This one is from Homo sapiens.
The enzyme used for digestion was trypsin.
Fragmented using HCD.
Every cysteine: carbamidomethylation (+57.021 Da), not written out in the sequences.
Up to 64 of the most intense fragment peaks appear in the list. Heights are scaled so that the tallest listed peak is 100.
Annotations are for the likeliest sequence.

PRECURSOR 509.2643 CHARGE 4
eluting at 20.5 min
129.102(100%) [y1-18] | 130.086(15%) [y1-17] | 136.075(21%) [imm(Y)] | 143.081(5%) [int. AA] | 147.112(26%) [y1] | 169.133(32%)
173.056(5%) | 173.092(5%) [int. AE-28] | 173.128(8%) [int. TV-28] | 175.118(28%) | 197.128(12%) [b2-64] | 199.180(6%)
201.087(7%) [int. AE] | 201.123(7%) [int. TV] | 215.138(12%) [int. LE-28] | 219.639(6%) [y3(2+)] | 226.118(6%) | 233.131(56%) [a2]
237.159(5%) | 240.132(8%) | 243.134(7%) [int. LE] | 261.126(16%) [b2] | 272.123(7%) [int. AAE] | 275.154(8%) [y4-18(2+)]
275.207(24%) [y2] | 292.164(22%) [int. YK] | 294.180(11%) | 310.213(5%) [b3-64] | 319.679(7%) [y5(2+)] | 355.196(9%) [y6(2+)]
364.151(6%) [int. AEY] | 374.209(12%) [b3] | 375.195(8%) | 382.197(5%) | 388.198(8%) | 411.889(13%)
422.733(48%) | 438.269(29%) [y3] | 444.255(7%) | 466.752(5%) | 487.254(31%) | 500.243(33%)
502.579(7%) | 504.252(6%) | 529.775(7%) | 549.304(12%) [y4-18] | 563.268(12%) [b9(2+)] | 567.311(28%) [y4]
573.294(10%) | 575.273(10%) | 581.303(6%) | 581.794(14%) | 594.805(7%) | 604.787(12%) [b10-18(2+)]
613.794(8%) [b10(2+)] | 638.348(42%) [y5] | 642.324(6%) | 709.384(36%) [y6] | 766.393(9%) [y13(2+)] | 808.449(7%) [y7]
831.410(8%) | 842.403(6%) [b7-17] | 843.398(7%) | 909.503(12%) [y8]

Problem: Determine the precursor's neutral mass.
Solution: Neutral mass: 2033.028 Da; formula: (m/z − 1.00728) × 4.

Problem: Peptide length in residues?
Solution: Residue count: 17.

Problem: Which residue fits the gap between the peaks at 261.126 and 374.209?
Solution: The match is leucine or isoleucine (L/I): gap 113.083, residue mass 113.084.

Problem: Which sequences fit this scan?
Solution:
* M[+15.9949]LLENKNHETVAAEYKK, probability 0.99

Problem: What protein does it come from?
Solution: Girdin (CCDC88A, Q3V6T2), residues 1226 to 1242.

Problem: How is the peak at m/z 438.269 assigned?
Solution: The signal at m/z 438.269 corresponds to y3, namely the last 3 residues (YKK), charge 1+.

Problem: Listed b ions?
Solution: b2, b3, b9 and b10.

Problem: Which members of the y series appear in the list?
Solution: y1, y2, y3, y4, y5, y6, y7, y8 and y13.